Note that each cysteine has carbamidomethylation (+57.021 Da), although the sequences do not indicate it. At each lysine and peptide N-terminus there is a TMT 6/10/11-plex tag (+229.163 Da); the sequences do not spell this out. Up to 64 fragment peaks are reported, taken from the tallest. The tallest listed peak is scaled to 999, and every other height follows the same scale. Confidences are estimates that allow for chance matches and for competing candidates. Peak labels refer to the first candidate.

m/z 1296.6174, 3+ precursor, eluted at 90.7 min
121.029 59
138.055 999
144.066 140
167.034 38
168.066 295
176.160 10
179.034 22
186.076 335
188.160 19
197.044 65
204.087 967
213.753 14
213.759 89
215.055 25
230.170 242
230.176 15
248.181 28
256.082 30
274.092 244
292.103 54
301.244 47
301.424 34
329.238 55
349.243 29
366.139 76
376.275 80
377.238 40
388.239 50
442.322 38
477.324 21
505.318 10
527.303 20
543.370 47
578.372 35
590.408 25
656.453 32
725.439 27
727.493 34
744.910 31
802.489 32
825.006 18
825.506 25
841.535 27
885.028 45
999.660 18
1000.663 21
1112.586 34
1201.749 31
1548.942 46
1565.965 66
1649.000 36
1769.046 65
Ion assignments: 376.275 (y1 +K) | 477.324 (y2 +T) | 578.372 (y3 +T) | 725.439 (y4 +F) | 329.238 (b1 +V) | 442.322 (b2 +L) | 543.370 (b3 +T) | 656.453 (b4 +L) | 727.493 (b5 +A) | 841.535 (b6 +N) | 301.244 (a1) | 138.055 (HexNAc fragment oxonium) | 144.066 (HexNAc fragment oxonium) | 168.066 (HexNAc-2H2O oxonium) | 186.076 (HexNAc-H2O oxonium) | 204.087 (HexNAc oxonium) | 366.139 (HexHexNAc oxonium) | 885.028 (Y1²⁺) | 1565.965 (Y0) | 1769.046 (Y1) | 230.170 (intact tag)
Peptide matches: {"VLTLANFTTK plus an N-glycan near 2321 Da; its composition is open, taking the precursor as the M+1 isotope peak": "90%"}
Observed mass: 3886.830 Da

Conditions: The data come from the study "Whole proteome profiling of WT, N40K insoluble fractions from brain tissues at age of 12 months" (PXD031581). The sample is from Mus musculus. Insoluble proteome of hippocampus from 12-month-old wild-type and N40K transgenic mice (splicing-related Alzheimer's disease model) was profiled to find protein changes in insoluble fractions. Samples were TMT-multiplexed and fractionated by basic pH reverse-phase chromatography before LC-MS/MS. Sample conditions: run type: fraction series; material: hippocampus; time: 12 months of age; extract: RIPA-insoluble fraction (8 M urea, 2% SDS); tmt mix: wild type and N40K transgenic; fraction: 29. The digesting enzyme was trypsin. Recorded with HCD fragmentation (instrument: Q Exactive HF).